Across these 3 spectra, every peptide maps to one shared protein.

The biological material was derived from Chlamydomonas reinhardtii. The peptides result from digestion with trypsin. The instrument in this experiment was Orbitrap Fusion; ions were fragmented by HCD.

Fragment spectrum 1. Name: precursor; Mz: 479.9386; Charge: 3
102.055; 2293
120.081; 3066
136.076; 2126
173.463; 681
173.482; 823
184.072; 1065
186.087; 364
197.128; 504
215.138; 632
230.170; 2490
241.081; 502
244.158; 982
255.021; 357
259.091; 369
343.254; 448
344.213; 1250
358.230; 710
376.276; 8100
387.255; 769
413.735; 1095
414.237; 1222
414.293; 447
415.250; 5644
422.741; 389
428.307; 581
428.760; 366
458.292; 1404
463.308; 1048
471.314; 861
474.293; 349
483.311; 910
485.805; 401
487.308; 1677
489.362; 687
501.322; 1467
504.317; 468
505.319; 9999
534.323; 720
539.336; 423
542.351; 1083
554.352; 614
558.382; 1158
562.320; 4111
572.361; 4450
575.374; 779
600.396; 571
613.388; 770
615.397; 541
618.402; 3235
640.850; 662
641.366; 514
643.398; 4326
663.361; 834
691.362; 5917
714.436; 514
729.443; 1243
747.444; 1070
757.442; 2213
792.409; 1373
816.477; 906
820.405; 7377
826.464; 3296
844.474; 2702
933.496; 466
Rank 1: [TMT6plex]-NAFEELEK[TMT6plex] [confident, 99%]
Explained peaks:
| m/z | ion |
|---|---|
| 102.055 | immonium E |
| 120.081 | immonium F |
| 230.170 | intact tag |
| 241.081 | EE-H2O internal |
| 244.158 | y2-H2O++ |
| 259.091 | EE internal |
| 344.213 | b1 |
| 376.276 | y1 |
| 387.255 | a2 |
| 415.250 | b2 |
| 487.308 | y2-H2O |
| 505.319 | y2 |
| 534.323 | a3 |
| 562.320 | b3 |
| 600.396 | y3-H2O |
| 618.402 | y3 |
| 691.362 | b4 |
| 747.444 | y4 |
| 792.409 | a5 |
| 820.405 | b5 |
| 933.496 | b6 |

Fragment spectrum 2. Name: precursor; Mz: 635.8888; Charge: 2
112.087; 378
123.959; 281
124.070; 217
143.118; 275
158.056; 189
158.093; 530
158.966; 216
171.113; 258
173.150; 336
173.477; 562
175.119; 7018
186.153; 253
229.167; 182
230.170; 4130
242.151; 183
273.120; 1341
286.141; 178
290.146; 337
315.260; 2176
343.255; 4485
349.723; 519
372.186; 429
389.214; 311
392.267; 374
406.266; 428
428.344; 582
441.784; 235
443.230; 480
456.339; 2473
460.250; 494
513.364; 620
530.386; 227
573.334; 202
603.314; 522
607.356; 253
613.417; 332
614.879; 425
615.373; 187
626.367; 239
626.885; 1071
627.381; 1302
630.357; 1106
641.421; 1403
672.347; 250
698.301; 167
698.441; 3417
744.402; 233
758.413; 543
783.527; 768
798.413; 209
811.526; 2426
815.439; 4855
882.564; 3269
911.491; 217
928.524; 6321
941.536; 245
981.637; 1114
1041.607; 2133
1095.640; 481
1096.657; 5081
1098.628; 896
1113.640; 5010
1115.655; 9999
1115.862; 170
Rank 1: [TMT6plex]-LIGQGIAVDR [confident, 99%]
Explained peaks:
| m/z | ion |
|---|---|
| 112.087 | immonium R-NH3 |
| 143.118 | IG-CO internal |
| 158.093 | y1-NH3 |
| 171.113 | IG internal |
| 175.119 | y1 |
| 230.170 | intact tag |
| 242.151 | GIA internal |
| 273.120 | y2-NH3 |
| 286.141 | AVD internal |
| 290.146 | y2 |
| 315.260 | a1 |
| 343.255 | b1 |
| 372.186 | y3-NH3 |
| 389.214 | y3 |
| 428.344 | a2 |
| 443.230 | y4-NH3 |
| 456.339 | b2 |
| 460.250 | y4 |
| 513.364 | b3 |
| 573.334 | y5 |
| 626.885 | prec-H2O++ |
| 627.381 | prec-NH3++ |
| 630.357 | y6 |
| 641.421 | b4 |
| 698.441 | b5 |
| 758.413 | y7 |
| 783.527 | a6 |
| 798.413 | y8-NH3 |
| 811.526 | b6 |
| 815.439 | y8 |
| 882.564 | b7 |
| 911.491 | y9-NH3 |
| 928.524 | y9 |
| 981.637 | b8 |
| 1096.657 | b9 |

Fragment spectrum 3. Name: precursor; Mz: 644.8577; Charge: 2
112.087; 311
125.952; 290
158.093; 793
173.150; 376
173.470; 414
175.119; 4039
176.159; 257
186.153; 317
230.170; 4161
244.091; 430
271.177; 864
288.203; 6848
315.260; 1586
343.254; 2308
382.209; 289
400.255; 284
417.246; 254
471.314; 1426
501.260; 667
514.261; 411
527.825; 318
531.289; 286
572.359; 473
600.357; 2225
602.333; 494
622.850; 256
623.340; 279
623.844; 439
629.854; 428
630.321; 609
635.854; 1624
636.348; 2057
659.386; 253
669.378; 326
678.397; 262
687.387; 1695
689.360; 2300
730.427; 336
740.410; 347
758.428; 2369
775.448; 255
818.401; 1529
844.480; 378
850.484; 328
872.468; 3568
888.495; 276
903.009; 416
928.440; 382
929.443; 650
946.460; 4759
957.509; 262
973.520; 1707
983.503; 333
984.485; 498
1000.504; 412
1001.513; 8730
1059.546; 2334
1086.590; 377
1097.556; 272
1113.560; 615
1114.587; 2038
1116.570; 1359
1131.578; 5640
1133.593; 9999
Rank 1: [TMT6plex]-LQESANELR [confident, 99%]
Explained peaks:
| m/z | ion |
|---|---|
| 112.087 | immonium R-NH3 |
| 158.093 | y1-NH3 |
| 175.119 | y1 |
| 230.170 | intact tag |
| 244.091 | NE internal |
| 271.177 | y2-NH3 |
| 288.203 | y2 |
| 315.260 | a1 |
| 343.254 | b1 |
| 417.246 | y3 |
| 471.314 | b2 |
| 514.261 | y4-NH3 |
| 531.289 | y4 |
| 572.359 | a3 |
| 600.357 | b3 |
| 635.854 | prec-H2O++ |
| 636.348 | prec-NH3++ |
| 669.378 | b4-H2O |
| 687.387 | b4 |
| 689.360 | y6 |
| 730.427 | a5 |
| 740.410 | b5-H2O |
| 758.428 | b5 |
| 818.401 | y7 |
| 872.468 | b6 |
| 946.460 | y8 |
| 973.520 | a7 |
| 983.503 | b7-H2O |
| 984.485 | b7-NH3 |
| 1001.513 | b7 |
| 1114.587 | b8 |

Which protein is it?
BAR domain-containing protein (CHLRE_16g653450v5, A0A2K3CT21).

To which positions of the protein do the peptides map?
LIGQGIAVDR (93-102), LQESANELR (103-111), NAFEELEK (199-206).

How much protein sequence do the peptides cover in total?
27 of the 398 residues, or 7%.